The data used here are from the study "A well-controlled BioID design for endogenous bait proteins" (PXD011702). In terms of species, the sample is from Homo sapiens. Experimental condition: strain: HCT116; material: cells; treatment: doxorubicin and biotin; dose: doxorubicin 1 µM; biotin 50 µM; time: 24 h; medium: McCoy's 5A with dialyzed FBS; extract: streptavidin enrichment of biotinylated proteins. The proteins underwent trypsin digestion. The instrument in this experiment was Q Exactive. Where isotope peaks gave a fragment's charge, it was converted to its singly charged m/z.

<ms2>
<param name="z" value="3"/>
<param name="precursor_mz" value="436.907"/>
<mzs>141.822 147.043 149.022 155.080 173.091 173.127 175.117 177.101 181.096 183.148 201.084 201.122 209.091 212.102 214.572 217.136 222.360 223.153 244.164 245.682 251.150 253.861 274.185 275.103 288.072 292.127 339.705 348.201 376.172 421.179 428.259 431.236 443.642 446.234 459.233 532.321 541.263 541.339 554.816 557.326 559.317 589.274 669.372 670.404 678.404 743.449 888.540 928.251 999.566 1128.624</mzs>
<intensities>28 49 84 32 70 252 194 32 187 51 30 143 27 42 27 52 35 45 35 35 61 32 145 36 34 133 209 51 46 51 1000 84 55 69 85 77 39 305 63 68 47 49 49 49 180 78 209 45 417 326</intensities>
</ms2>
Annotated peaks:
y1 +R	175.12
y2 +V	274.19
y4 +PG	428.26
y5 +L	541.34
y6 +H	678.40
y6^2+	339.71
y8 +PL	888.54
b2 +YQ	292.13
b3 +E	421.18
y9-H2O	999.57
y10-NH3	1128.62
b2-NH3	275.10
b6-NH3^2+	376.17
precursor-NH3^3+	431.24
int. PG	155.08
int. LH-CO	223.15
int. LH	251.15
int. PLH	348.20
Shortlist:
  YQEPLHLPGVR (secure)
Monoisotopic mass: 1307.6986 Da
Matched intensity: 64%
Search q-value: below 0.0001
From protein: Propionyl-CoA carboxylase alpha chain, mitochondrial (PCCA, P05165)
Taxon: Homo sapiens
Residues whose order the peaks leave open: Y1-Q2, P4-L5, P8-G9